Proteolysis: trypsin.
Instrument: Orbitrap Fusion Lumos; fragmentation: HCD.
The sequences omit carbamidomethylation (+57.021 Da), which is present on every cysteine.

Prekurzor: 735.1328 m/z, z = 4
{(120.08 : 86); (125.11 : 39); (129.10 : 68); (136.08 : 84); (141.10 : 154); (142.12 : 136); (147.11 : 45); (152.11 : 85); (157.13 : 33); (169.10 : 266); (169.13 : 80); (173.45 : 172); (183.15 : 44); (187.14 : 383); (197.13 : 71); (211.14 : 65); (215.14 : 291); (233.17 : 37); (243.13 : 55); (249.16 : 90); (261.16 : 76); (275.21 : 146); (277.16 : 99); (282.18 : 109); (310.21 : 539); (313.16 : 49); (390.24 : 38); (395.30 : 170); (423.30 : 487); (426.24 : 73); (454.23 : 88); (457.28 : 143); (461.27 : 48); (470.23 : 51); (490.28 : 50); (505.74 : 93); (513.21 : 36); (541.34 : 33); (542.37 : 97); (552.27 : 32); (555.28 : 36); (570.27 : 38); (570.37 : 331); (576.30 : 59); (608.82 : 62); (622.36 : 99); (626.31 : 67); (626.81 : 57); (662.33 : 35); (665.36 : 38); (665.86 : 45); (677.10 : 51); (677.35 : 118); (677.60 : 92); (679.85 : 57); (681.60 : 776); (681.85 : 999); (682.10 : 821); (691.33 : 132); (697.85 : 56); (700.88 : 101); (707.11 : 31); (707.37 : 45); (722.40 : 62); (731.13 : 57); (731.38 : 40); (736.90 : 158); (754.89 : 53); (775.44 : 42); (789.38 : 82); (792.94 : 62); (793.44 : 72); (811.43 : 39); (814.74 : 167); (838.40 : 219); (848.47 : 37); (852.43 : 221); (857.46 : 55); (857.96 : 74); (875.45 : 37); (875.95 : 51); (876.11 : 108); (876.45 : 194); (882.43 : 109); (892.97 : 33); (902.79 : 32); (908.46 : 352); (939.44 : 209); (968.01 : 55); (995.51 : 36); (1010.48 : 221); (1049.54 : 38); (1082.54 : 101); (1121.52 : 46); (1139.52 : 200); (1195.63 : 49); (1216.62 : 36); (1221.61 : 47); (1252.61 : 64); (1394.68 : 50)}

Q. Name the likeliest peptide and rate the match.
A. LTPAIGDTAYGKELIAALEATFDDADKK
Reliability: firm, 99%

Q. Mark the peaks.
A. 120.08 F immonium; 129.10 y1-H2O; 136.08 Y immonium; 147.11 y1; 187.14 a2; 197.13 b2-H2O; 215.14 b2; 275.21 y2; 282.18 int(PAI); 390.24 y3; 454.23 int(PAIGD); 461.27 y4; 470.23 y8^2; 505.74 y9^2; 555.28 int(PAIGDT); 570.27 y10^2; 576.30 y5; 626.81 y11^2; 662.33 y12^2; 681.60 y26^4; 681.85 y26^4 M+1; 682.10 y26^4 M+2; 691.33 y6; 697.85 y13^2; 707.37 b14-NH3^2; 814.74 y23^3; 838.40 y7; 852.43 y24^3; 875.45 y16^2; 875.95 y16^2 M+1; 876.11 y25^3; 876.45 y25^3 M+1; 908.46 y26^3; 939.44 y8; 968.01 y18^2; 1010.48 y9; 1049.54 y19^2; 1121.52 y10-H2O; 1139.52 y10; 1221.61 y23^2; 1252.61 y11; 1394.68 y13